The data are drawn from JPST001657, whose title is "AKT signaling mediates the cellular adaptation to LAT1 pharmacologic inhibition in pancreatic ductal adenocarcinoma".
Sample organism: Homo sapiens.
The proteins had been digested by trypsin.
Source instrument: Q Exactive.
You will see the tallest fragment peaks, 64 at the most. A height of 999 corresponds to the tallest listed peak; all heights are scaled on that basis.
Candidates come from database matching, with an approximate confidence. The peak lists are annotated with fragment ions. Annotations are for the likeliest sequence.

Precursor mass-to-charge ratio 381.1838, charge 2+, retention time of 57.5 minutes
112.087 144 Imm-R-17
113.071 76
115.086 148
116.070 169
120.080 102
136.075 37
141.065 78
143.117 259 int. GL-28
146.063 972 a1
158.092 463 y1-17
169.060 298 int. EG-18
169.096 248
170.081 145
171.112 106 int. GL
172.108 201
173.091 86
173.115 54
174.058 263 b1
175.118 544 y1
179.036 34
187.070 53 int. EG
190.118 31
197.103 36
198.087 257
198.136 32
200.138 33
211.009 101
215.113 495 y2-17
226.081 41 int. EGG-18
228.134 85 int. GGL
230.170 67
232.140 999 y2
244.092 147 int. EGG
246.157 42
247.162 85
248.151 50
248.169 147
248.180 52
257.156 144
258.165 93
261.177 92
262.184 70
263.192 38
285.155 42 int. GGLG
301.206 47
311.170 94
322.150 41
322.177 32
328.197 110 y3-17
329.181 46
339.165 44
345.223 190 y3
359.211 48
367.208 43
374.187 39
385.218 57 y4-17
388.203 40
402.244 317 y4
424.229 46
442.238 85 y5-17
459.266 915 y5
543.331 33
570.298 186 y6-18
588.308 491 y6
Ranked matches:
1. [Acetyl]-MEGGLGR - 99%
Chemical formula: C30H52N10O11S | Monoisotopic mass: 760.3538 Da | Matched intensity: 69% | Bonds covered: 6 of 6 | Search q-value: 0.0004 | Protein match: Sepiapterin reductase (SPR, P35270) | Residues: 1-7 | Measured neutral mass: 760.353 Da | Residues whose order the peaks leave open: none